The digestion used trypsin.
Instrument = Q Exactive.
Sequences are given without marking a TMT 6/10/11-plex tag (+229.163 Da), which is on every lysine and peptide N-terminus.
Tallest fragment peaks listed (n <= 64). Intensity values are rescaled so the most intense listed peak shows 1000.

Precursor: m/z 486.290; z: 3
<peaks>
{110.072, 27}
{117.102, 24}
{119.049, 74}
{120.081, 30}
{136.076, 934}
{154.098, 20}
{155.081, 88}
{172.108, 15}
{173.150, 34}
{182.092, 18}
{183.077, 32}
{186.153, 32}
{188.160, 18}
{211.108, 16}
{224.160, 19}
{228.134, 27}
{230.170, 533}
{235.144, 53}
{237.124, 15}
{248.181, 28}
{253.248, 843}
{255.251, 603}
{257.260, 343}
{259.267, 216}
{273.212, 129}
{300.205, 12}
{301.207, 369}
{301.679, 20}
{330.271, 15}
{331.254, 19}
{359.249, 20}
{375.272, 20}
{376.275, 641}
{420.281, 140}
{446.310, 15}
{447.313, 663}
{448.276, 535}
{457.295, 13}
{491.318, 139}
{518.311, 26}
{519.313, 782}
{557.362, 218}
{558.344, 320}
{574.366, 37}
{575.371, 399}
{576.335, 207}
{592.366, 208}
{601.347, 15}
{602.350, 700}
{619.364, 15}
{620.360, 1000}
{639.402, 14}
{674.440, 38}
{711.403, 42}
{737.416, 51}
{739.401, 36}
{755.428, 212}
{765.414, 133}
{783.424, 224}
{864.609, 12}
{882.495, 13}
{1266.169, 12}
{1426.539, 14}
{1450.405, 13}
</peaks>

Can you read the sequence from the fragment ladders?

The precursor is at m/z 486.290, its charge is 3+, and its neutral mass is 1455.848 Da.

The y ions, taken from the C-terminus, build up from water plus a proton (19.018):
y1 376.275: +357.257 = K(+229.16)
y2 447.313: +71.038 = A
y3 575.371: +128.058 = Q
y4 674.440: +99.069 = V
Between the last y ion and the whole peptide (MH+): 782.42 = residues not identified by this step

Stepping through the b ions from the N-terminus, beginning from a proton (1.007):
b1 301.207: +300.200 = A with the terminal +229.16
b2 448.276: +147.069 = F
b3 519.313: +71.037 = A
b4 620.360: +101.047 = T
b5 783.424: +163.064 = Y
b6 882.495: +99.071 = V
Last b ion to whole peptide (MH+, less water): 556.35 = residues not identified by this step

The peptide assignment is AFATYVQAK, for which the calculated mass is 1455.849 Da.

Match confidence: confident
Fragment annotation:
m/z 376.28: y1+ +K
m/z 447.31: y2+ +A
m/z 224.16: y2++
m/z 575.37: y3+ +Q
m/z 674.44: y4+ +V
m/z 301.21: b1+ +A
m/z 448.28: b2+ +F
m/z 519.31: b3+ +A
m/z 620.36: b4+ +T
m/z 783.42: b5+ +Y
m/z 882.50: b6+ +V
m/z 359.25: y1-NH3+
m/z 557.36: y3-H2O+
m/z 558.34: y3-NH3+
m/z 602.35: b4-H2O+
m/z 765.41: b5-H2O+
m/z 273.21: a1+
m/z 420.28: a2+
m/z 491.32: a3+
m/z 592.37: a4+
m/z 755.43: a5+
m/z 228.13: internal VQ
m/z 120.08: F immonium
m/z 136.08: Y immonium
m/z 230.17: whole tag